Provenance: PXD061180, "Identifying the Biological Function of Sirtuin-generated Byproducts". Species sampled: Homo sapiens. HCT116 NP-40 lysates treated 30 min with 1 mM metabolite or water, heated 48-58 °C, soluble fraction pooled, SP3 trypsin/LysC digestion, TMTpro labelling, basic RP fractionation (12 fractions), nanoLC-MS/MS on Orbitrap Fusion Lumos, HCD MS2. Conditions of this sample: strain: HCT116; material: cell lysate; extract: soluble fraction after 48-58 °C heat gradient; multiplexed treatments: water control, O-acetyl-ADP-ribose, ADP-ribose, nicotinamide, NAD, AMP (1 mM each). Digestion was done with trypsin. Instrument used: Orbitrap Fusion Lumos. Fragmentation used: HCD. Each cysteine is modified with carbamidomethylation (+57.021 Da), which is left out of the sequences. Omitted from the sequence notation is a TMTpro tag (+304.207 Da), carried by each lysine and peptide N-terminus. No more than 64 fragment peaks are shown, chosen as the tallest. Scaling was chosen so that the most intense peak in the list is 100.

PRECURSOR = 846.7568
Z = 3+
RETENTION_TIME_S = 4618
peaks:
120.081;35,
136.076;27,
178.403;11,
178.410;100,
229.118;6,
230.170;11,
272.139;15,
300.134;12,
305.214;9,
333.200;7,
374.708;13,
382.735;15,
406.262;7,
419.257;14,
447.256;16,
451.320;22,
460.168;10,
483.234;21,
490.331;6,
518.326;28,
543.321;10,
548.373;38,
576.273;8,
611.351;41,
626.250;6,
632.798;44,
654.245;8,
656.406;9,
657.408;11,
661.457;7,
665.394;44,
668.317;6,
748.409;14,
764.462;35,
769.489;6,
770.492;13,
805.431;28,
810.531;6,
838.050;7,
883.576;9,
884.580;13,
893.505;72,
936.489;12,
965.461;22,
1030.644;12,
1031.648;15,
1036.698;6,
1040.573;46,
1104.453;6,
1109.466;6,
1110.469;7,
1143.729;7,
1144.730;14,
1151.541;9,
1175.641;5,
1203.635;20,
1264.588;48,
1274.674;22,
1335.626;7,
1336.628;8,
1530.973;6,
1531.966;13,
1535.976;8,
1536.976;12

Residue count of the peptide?
Residue count: 15.

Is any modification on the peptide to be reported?
Yes. Reportable: oxidation on P9.

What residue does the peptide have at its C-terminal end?
Lysine, i.e. K.

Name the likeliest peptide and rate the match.
NVFVEFYAP[+15.9949]WCGHCK - 0.85

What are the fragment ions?
- immonium F, 120.081
- immonium Y, 136.076
- internal-VE, 229.118
- internal-P[+15.9949]W-CO, 272.139
- internal-P[+15.9949]W, 300.134
- whole tag, 305.214
- y3²⁺, 374.708
- b1, 419.257
- y1, 451.320
- internal-P[+15.9949]WC, 460.168
- y5²⁺, 483.234
- a2, 490.331
- b2, 518.326
- y6²⁺, 576.273
- y2, 611.351
- y7²⁺, 632.798
- internal-P[+15.9949]WCGH, 654.245
- b3, 665.394
- y8²⁺, 668.317
- y3, 748.409
- b4, 764.462
- y4, 805.431
- b5, 893.505
- y5, 965.461
- b6, 1040.573
- y6, 1151.541
- a7, 1175.641
- b7, 1203.635
- y7, 1264.588
- b8, 1274.674
- y8, 1335.626
- y8 isotope, 1336.628

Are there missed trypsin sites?
There are none.

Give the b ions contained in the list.
b1, b2, b3, b4, b5, b6, b7 and b8.